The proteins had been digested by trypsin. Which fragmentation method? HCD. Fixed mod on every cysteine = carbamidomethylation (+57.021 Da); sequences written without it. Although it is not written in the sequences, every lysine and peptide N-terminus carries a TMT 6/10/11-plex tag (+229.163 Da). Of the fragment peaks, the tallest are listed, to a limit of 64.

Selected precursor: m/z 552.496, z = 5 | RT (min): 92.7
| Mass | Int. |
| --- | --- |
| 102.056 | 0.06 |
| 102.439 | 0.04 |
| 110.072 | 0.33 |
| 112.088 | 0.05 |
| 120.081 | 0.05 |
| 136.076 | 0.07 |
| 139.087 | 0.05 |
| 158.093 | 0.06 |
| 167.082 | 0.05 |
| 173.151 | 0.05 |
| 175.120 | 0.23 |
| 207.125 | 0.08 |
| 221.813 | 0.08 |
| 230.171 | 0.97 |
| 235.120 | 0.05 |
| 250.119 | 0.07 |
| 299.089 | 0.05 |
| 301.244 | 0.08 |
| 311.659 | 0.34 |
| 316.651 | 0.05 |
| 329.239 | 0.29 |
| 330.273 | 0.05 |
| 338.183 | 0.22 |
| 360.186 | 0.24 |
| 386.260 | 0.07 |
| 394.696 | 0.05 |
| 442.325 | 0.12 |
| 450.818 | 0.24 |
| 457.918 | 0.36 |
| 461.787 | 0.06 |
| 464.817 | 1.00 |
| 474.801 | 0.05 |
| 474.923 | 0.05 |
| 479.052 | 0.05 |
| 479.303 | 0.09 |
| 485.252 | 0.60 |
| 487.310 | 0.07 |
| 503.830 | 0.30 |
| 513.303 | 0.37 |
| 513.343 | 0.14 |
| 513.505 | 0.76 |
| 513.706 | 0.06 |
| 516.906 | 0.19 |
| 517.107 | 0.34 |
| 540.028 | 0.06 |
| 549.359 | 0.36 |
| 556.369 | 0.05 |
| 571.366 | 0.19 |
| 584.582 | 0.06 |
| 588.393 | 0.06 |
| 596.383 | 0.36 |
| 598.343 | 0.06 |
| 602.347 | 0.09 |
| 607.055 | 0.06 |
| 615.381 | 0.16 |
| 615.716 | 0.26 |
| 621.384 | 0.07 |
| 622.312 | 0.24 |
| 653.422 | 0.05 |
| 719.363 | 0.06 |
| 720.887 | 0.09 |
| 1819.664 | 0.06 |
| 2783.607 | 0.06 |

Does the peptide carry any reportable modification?
Yes, it carries phosphorylation on S7 and phosphorylation on S11.

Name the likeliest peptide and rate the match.
VLEKPPS(+79.97)PKES(+79.97)PHFYR (confidence 99%)

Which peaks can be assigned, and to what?
464.82 = b4++ | 230.17 = tag ion | 485.25 = y3 | 596.38 = b7-H3PO4++ | 311.66 = y4++ | 110.07 = immonium H | 329.24 = b1 | 622.31 = y4 | 360.19 = y5++ | 175.12 = y1 | 338.18 = y2 | 571.37 = b3 | 513.34 = b5++ | 442.33 = b2 | 301.24 = a1 | 207.13 = PH-CO internal | 487.31 = EK internal | 136.08 = immonium Y | 102.06 = immonium E | 158.09 = y1-NH3 | 719.36 = y5 | 394.70 = y6-H3PO4++ | 235.12 = PH internal | 120.08 = immonium F | 112.09 = immonium R-NH3